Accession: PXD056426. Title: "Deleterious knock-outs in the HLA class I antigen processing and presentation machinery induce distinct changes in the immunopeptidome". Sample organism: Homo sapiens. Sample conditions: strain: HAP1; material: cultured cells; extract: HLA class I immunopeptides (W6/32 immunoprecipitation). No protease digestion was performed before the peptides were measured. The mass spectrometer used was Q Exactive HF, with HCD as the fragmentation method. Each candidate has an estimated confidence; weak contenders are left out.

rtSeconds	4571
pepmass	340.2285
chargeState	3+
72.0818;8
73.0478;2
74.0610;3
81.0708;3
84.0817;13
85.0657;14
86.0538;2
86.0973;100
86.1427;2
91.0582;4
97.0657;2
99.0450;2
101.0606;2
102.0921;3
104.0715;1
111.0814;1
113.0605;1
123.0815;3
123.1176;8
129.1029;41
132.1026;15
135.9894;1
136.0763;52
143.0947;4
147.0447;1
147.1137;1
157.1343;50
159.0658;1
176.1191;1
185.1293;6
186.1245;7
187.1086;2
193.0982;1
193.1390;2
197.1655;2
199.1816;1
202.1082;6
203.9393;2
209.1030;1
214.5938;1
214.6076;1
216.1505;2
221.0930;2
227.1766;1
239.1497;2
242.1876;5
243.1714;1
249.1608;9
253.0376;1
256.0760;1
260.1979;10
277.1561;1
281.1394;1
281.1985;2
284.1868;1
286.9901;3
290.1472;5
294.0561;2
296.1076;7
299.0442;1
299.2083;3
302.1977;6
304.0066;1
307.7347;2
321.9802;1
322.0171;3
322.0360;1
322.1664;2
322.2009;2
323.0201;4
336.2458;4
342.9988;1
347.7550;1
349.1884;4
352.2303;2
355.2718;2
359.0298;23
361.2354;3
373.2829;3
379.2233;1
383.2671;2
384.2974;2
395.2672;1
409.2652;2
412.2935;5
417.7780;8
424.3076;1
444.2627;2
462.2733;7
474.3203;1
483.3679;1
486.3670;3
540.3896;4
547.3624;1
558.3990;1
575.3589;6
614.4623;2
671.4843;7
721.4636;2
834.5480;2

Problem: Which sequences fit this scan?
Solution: ALYGKLLKL
Probability: 99%

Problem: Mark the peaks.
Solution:
132.1026 y1
260.1979 y2
373.2829 y3
486.3670 y4
614.4623 y5
307.7347 y5++
671.4843 y6
336.2458 y6++
834.5480 y7
417.7780 y7++
474.3203 y8++
185.1293 b2
242.1876 y2-H2O
243.1714 y2-NH3
355.2718 y3-H2O
409.2652 y7-NH3++
157.1343 a2
186.1245 int. GK
193.0982 int. YG-CO
199.1816 int. LL-CO
221.0930 int. YG
227.1766 int. LL
249.1608 int. LY-CO
277.1561 int. LY
299.2083 int. GKL
349.1884 int. YGK
412.2935 int. GKLL
462.2733 int. LYGK
483.3679 int. KLLK
84.0817 imm. K-NH3
86.0973 imm. L/I
136.0763 imm. Y